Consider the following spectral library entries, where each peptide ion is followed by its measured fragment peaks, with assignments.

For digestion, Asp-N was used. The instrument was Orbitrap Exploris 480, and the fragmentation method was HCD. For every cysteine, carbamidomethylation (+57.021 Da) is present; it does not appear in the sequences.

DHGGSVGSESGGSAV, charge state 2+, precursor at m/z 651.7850
(131.082, 28) (SA-CO internal)
(143.118, 15)
(145.061, 25) (GS internal)
(159.077, 35) (SA internal)
(184.072, 33) (GGS-H2O internal)
(189.124, 84) (y2)
(198.087, 25)
(202.083, 27) (GGS internal)
(253.093, 68) (b2)
(271.104, 36)
(342.143, 21)
(404.665, 20) (b9-H2O++)
(436.157, 25) (b5-H2O)
(448.182, 43) (b10-H2O++)
(454.169, 32) (b5)
(457.187, 22) (b10++)
(467.684, 20)
(476.692, 27) (b11-H2O++)
(505.203, 34) (b12-H2O++)
(525.243, 18) (a6)
(530.712, 14)
(535.226, 50) (b6-H2O)
(539.712, 24)
(548.720, 27) (b13-H2O++)
(553.237, 52) (b6)
(570.241, 20)
(610.257, 47) (b7)
(679.282, 33) (b8-H2O)
(697.295, 32) (b8)
(754.406, 15)
(798.342, 17) (a9)
(808.322, 52) (b9-H2O)
(826.333, 100) (b9)
(895.354, 27) (b10-H2O)
(913.369, 38) (b10)
(970.388, 14) (b11)
(1027.408, 58) (b12)
(1096.432, 67) (b13-H2O)
(1114.444, 34) (b13)
(1167.459, 25) (b14-H2O)
Confidence in the match: high, 99%